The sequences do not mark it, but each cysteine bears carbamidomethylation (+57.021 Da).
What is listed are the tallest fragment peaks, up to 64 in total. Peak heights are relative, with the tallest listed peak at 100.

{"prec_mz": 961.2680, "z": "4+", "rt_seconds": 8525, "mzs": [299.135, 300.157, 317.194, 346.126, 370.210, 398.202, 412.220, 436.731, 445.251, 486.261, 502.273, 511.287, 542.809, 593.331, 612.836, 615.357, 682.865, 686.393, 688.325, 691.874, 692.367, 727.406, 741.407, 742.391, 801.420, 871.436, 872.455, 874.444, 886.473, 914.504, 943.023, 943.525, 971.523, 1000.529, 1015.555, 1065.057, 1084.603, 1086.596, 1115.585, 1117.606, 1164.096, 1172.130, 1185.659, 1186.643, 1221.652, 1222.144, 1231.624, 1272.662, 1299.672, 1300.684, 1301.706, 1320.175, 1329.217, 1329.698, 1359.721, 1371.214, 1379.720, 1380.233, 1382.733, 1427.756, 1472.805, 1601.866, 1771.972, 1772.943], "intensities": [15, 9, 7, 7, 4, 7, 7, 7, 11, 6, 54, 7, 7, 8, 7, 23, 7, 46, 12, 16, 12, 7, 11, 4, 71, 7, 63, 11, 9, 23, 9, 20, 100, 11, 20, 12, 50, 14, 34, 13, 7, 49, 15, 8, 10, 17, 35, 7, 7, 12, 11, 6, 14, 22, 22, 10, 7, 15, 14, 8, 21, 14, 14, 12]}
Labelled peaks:
317.19,y3
445.25,y4
502.27,y5
615.36,y6
686.39,y7
914.50,y9
1015.56,y10
1231.62,y12
1359.72,y13
1472.81,y14
1601.87,y15
1771.97,y17
886.47,y17^2+
943.02,y18^2+
1000.53,y19^2+
1065.06,y20^2+
1115.59,y21^2+
1172.13,y22^2+
1221.65,y23^2+
1300.68,y25^2+
1329.22,y26^2+
1379.72,y27^2+
688.33,b6
801.42,b7
872.46,b8
436.73,b8^2+
971.52,b9
486.26,b9^2+
1084.60,b10
542.81,b10^2+
1185.66,b11
593.33,b11^2+
1320.18,y26-H2O^2+
1371.21,y27-NH3^2+
1427.76,y28-NH3^2+
612.84,b12-H2O^2+
1382.73,b14-H2O
691.87,b14-H2O^2+
692.37,b14-NH3^2+
741.41,b15-H2O^2+
943.53,a9
300.16,internal-DIA
346.13,internal-TED
370.21,internal-ALGQ
1222.14,y23^2+ M+1
1380.23,y27^2+ M+1
Possible peptides:
1) KAMLEDIAVLTGGTVITEDLGLELKDTTIDALGQAAR, probability 0.99
Molecular formula: C166H285N43O58S
Intensity explained: 85%
Bonds covered: 25 of 36
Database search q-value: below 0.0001
Protein: Chaperonin GroEL (groEL, Q8CWW6)
Taxon: Streptococcus mutans

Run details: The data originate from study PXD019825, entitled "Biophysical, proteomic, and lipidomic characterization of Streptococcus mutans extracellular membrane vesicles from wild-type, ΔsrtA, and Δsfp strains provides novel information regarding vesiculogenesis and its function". Biological source: Streptococcus mutans serotype C. The sample: material: cytoplasmic membrane; medium: Terleckyj defined medium; genotype: srtA deletion. Proteins were cut into peptides with trypsin. Spectra from Q Exactive HF.